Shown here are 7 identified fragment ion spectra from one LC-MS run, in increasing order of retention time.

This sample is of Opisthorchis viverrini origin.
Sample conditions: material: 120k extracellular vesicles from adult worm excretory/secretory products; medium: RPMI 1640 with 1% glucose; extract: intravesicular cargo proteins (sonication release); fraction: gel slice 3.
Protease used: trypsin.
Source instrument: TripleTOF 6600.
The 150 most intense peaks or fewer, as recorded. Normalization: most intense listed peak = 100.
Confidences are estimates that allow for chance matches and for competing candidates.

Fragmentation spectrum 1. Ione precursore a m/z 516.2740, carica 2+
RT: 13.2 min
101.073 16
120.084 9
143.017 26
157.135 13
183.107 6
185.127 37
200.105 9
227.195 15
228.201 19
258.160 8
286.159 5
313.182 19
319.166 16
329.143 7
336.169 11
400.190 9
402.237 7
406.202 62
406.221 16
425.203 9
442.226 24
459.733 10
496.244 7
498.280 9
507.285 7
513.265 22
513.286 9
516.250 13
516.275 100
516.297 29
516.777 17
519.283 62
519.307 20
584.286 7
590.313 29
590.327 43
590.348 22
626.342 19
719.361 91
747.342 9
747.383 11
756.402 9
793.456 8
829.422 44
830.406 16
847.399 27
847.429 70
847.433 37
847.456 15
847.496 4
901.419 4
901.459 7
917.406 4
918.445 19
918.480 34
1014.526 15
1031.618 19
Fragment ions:
immonium Q 101.07
a2 157.14
b2 185.13
int(AQ) 200.11
b3 313.18
y3 319.17
int(AQE) 329.14
y4 406.20
b4-NH3 425.20
b4 442.23
y9²⁺ 459.73
b5-NH3 496.24
b5 513.27
precursor²⁺ 516.28
precursor²⁺ 13C 516.78
y5 519.28
y6 590.33
b6 626.34
y7 719.36
y8-H2O 829.42
y8-NH3 830.41
y8 847.43
y9-NH3 901.42
y9 918.45
Proposed peptide: IAQEAISSGR (prob. 0.99)
Mods: none
Molecular formula: C42H74N14O16
Calculated monoisotopic mass: 1030.5407 Da
Cleavages seen: 7 of 9
Protein's organism: Opisthorchis viverrini
Measured neutral mass: 1030.533 Da

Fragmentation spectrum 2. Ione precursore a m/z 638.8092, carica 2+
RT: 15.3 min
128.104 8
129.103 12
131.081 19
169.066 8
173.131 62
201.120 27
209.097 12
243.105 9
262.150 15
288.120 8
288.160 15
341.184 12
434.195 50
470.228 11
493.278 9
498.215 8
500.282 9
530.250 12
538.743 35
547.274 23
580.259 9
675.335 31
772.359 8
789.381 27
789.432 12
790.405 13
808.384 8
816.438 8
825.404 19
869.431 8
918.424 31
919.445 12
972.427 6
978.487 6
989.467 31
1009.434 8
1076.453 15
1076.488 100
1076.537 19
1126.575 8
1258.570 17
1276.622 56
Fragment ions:
a2 173.13
b2 201.12
int(NQ) 243.11
y2 262.15
int(SAE) 288.12
b3 288.16
b4-H2O 341.18
y4 434.20
b5-H2O 470.23
y5-NH3 530.25
y10²⁺ 538.74
y5 547.27
y6 675.34
y7-NH3 772.36
y7 789.38
b8-H2O 825.40
y8 918.42
y9-NH3 972.43
y9 989.47
y10 1076.49
Proposed peptide: SISAENQIGDSR (prob. 0.99)
Mods: none
Molecular formula: C50H85N17O22
Calculated monoisotopic mass: 1275.6055 Da
Cleavages seen: 8 of 11
Measured neutral mass: 1275.604 Da

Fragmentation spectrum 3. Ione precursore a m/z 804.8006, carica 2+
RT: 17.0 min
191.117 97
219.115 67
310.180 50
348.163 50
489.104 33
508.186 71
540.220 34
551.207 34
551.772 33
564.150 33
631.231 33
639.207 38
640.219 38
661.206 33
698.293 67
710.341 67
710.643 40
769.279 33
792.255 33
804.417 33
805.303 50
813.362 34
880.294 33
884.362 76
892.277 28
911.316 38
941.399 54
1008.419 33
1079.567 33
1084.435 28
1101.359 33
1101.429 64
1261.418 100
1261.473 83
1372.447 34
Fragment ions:
a2 191.12
b2 219.12
y2 310.18
b3 348.16
b4 508.19
y4 540.22
y10²⁺ 551.21
y11²⁺ 631.23
y6 698.29
y13²⁺ 769.28
y7 813.36
y8 884.36
b8 911.32
y9 941.40
y10-NH3 1084.44
y10 1101.43
y11 1261.47
y12-H2O 1372.45
Proposed peptide: AFEC[+57.0215]C[+57.0215]GADSADDYK (prob. 0.99)
Mods: carbamidomethylation on C4 and carbamidomethylation on C5
Molecular formula: C65H93N17O27S2
Calculated monoisotopic mass: 1607.5868 Da
Cleavages seen: 10 of 13
Protein's organism: Opisthorchis viverrini
Measured neutral mass: 1607.587 Da

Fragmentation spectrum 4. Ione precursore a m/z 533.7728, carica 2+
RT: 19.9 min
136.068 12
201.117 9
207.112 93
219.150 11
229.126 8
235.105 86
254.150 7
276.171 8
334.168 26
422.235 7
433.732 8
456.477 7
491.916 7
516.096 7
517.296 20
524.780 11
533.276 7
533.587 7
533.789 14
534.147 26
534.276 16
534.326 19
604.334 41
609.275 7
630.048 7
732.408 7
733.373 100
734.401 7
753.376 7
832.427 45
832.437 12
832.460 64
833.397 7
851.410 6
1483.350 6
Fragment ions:
a2 207.11
b2 235.11
b3 334.17
y5 517.30
precursor-H2O²⁺ 524.78
y6 604.33
y7 733.37
y8 832.44
Proposed peptide: SFVESGLAEK (prob. 0.90)
Mods: none
Molecular formula: C47H75N11O17
Calculated monoisotopic mass: 1065.5342 Da
Cleavages seen: 4 of 9
Protein's organism: Opisthorchis viverrini
Measured neutral mass: 1065.531 Da

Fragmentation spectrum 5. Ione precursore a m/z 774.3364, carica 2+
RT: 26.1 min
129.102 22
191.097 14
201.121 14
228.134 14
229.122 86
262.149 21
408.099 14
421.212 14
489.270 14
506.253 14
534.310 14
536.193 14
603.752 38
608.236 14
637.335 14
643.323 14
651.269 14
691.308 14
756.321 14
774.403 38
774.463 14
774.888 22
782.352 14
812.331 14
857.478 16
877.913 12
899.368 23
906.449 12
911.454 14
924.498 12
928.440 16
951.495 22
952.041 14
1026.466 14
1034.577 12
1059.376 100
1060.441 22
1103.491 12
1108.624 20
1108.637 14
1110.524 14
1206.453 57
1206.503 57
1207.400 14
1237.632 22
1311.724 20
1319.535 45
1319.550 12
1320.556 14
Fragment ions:
a2 201.12
b2 229.12
y2 262.15
int(C[+57.0215]SC[+57.0215]) 408.10
b4 489.27
y9²⁺ 603.75
y10-H2O²⁺ 651.27
y6 812.33
y7 899.37
y8 1059.38
y9 1206.45
y10 1319.55
y10 13C 1320.56
Proposed peptide: VEIFC[+57.0215]SC[+57.0215]FQDSR (prob. 0.99)
Mods: carbamidomethylation on C5 and carbamidomethylation on C7
Molecular formula: C65H98N18O22S2
Calculated monoisotopic mass: 1546.6544 Da
Cleavages seen: 6 of 11
Protein's organism: Opisthorchis viverrini
Measured neutral mass: 1546.658 Da

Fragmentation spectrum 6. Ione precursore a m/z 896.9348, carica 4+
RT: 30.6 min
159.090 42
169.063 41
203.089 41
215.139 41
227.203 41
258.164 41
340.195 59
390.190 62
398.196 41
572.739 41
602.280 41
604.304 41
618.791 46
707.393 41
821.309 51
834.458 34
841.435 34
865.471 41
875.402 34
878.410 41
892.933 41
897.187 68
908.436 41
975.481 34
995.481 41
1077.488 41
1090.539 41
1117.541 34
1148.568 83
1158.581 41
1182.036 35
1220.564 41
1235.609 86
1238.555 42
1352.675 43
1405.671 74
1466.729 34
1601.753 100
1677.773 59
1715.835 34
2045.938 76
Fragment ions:
b2 203.09
b6 602.28
y9 1077.49
b21²⁺ 1090.54
y22²⁺ 1117.54
y10 1148.57
b11-H2O 1220.56
y11 1235.61
b11 1238.56
y13 1405.67
y15 1601.75
y16 1715.84
y20 2045.94
Proposed peptide: MANTLAEDKYTLSTGSGENPVAVSATHFEESLSK (prob. 0.90)
Mods: none
Molecular formula: C153H242N40O57S
Calculated monoisotopic mass: 3583.6988 Da
Cleavages seen: 11 of 33
Measured neutral mass: 3583.710 Da

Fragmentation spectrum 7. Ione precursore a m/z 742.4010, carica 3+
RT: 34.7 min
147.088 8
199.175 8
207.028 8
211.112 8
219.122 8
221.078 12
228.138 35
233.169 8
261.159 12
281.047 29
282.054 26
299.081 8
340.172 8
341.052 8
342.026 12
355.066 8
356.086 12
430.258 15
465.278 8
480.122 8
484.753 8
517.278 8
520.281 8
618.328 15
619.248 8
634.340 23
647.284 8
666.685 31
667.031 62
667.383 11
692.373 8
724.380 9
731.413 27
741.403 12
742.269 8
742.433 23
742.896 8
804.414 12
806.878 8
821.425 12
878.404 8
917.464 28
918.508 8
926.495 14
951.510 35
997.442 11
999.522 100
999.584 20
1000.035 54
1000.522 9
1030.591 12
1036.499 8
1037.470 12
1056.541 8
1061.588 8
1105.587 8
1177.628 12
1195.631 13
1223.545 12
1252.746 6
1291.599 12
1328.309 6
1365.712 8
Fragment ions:
b2-NH3 211.11
b2 228.14
y3 430.26
y4 517.28
y5 618.33
y16³⁺ 634.34
y17³⁺ 666.69
y17³⁺ 13C 667.03
b6 692.37
y6 731.41
b14²⁺ 804.41
y7 917.46
y17²⁺ 999.52
y17²⁺ 13C 1000.04
y17²⁺ 13C2 1000.52
y8 1030.59
y18²⁺ 1056.54
y9 1177.63
b11 1195.63
y11 1365.71
Proposed peptide: LNPPNRPATSFLWITSPWK (prob. 0.99)
Mods: none
Molecular formula: C106H157N27O26
Calculated monoisotopic mass: 2224.1793 Da
Cleavages seen: 12 of 18
Measured neutral mass: 2224.181 Da